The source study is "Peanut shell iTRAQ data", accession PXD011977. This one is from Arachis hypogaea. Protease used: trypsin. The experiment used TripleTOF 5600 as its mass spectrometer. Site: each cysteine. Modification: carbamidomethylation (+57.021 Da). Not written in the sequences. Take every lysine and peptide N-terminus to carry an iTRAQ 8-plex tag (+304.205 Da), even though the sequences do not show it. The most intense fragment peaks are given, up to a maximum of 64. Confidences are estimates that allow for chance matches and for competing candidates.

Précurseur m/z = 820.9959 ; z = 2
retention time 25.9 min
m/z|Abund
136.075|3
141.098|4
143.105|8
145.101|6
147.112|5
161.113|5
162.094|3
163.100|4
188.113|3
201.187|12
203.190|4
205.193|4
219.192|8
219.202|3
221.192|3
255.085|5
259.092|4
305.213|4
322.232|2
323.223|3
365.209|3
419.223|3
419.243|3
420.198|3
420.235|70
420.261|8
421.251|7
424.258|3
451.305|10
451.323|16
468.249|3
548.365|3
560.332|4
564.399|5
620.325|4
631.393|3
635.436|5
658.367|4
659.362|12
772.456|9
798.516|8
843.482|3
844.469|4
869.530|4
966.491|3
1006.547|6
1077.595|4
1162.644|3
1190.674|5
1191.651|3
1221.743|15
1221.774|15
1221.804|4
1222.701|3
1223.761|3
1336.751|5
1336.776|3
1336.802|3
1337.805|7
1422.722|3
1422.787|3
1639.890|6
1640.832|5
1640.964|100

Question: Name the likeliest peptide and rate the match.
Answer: DPAALAYAIK (99%)

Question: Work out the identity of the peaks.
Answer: y1 +K at 451.323; y2 +I at 564.399; y3 +A at 635.436; y4 +Y at 798.516; y5 +A at 869.530; y9 at 1221.743; b1 +D at 420.235; b4 +PAA at 659.362; b5 +L at 772.456; b6 +A at 843.482; b7 +Y at 1006.547; b8 +A at 1077.595; b9 +I at 1190.674; a3 at 560.332; p at 1640.964; Imm-Y at 136.075; cleaved tag at 305.213